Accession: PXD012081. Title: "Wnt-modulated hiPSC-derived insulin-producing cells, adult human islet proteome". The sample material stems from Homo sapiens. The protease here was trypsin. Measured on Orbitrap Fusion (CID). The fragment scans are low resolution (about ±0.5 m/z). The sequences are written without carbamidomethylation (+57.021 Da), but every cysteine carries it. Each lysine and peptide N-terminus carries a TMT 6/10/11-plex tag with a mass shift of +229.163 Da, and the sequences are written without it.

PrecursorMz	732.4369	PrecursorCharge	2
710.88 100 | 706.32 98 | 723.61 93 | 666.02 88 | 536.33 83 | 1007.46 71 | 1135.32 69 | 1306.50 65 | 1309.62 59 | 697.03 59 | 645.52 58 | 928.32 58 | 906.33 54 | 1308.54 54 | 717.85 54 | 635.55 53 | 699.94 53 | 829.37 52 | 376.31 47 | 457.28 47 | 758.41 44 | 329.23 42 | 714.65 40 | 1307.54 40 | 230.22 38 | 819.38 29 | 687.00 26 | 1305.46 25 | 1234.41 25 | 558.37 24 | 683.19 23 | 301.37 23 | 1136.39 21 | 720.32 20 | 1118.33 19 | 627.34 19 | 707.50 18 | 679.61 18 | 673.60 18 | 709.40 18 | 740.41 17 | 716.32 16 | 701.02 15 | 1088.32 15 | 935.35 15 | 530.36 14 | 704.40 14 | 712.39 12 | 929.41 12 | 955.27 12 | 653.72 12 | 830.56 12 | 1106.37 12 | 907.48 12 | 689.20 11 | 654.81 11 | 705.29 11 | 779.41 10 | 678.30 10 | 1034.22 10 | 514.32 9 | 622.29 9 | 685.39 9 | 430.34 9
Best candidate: VQTSIAVCK
Probability: 0.99
Mods: only the fixed ones
Formula: C58[13C]8H116N14[15N]2O18S
Theoretical neutral mass: 1462.8583 Da
Error: +0.6 ppm
Cleavages seen: 8 of 8
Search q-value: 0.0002
From protein: Transcription termination factor 2 (TTF2, Q9UNY4)
Order not fixed by the main ion series: none
Fragment assignments: 376.31 (y1), 536.33 (y2), 635.55 (y3), 706.32 (y4), 819.38 (y5), 906.33 (y6), 1007.46 (y7), 1135.32 (y8), 329.23 (b1), 457.28 (b2), 558.37 (b3), 645.52 (b4), 758.41 (b5), 829.37 (b6), 928.32 (b7), 627.34 (b4-H2O), 740.41 (b5-H2O), 301.37 (a1), 530.36 (a3), 723.61 (precursor-H2O²⁺), 707.50 (y4 13C), 830.56 (b6 13C), 907.48 (y6 13C), 929.41 (b7 13C), 1136.39 (y8 13C)